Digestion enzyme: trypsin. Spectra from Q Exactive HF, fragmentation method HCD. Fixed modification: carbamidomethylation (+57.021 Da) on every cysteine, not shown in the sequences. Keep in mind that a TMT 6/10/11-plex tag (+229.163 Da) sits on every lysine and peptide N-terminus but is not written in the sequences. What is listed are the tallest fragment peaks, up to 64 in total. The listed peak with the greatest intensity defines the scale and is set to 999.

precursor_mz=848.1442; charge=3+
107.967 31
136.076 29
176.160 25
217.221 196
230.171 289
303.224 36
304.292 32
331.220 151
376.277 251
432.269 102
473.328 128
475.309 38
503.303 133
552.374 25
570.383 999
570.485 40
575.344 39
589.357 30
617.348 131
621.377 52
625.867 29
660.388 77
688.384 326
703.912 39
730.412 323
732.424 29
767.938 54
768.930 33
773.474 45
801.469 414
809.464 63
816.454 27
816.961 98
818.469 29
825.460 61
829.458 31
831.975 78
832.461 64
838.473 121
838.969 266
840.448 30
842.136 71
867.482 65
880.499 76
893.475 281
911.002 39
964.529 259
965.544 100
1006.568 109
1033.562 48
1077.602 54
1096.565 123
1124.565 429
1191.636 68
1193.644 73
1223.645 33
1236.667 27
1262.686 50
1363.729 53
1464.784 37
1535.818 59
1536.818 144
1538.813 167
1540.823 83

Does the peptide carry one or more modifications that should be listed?
Negative.

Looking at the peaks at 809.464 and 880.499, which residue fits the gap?
With a residue mass of 71.037, alanine (A) matches the gap of 71.035.

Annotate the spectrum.
376.277,y1 +K
621.377,y4 +SSA
809.464,y6 +ST
880.499,y7 +A
1223.645,y10 +SQQ
331.220,b1 +T
575.344,b6^2+
660.388,b8^2+ +GL
703.912,b9^2+ +S
767.938,b10^2+ +Q
831.975,b11^2+ +Q
867.482,b12^2+ +A
911.002,b13^2+ +S
688.384,y12-H2O^2+
303.224,a1
842.136,precursor-H2O^3+
230.171,cleaved tag

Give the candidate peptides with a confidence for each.
* TANKFEGLSQQASTSSAK	99%
Probably mixed in: TTANAIYCPPK, 2+, precursor 847.47. Ions: b2 432.269, y2 473.328, b3 503.303, y3 570.383, b4 617.348, y4 730.412, b6 801.469, y5 893.475, b7 964.529, y6 1006.568, y7 1077.602, b8 1124.565, y8 1191.636, y9 1262.686, y10 1363.729